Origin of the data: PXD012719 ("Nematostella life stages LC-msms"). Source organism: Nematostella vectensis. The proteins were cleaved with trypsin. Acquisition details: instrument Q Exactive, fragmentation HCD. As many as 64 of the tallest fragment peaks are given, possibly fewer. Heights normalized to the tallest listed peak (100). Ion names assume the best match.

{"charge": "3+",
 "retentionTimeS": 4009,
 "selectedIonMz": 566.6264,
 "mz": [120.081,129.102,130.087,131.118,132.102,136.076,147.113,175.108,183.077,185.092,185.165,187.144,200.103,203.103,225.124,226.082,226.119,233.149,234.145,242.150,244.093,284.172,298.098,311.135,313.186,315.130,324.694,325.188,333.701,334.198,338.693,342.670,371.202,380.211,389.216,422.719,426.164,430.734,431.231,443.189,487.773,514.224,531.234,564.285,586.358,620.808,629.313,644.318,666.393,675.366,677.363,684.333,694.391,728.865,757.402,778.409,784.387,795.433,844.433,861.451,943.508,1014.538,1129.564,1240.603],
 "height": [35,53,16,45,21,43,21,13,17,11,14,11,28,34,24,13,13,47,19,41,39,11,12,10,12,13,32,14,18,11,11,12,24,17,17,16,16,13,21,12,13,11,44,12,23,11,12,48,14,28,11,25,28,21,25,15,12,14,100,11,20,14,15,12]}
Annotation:
129.102,y1-H2O
130.087,y1-NH3
147.113,y1
225.124,b2-NH3
234.145,y2
242.150,b2
313.186,b3
315.130,internal QDA
371.202,y3
422.719,y7++
443.189,internal AQQD
531.234,y4
620.808,y11-NH3++
629.313,y11++
644.318,y5
684.333,b6
728.865,y13++
757.402,y6
784.387,y14-NH3++
844.433,y7
943.508,y8
1014.538,y9
1129.564,y10
1240.603,y11-NH3
Peptide candidates:
  IQAQQDAVSLIC[Carbamidomethyl]HSK (prob. 0.99)
Modifications: carbamidomethylation on C12 | Theoretical neutral mass: 1696.8567 Da | Mass error: +0.4 ppm | Share of listed intensity explained: 44% | Bonds covered: 13 of 14 | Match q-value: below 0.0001 | Protein: 26S proteasome non-ATPase regulatory subunit 4 (NEMVEDRAFT_v1g236108, A7SYY2) | Precursor neutral mass: 1696.857 Da | Order not fixed by the main ion series: I1-Q2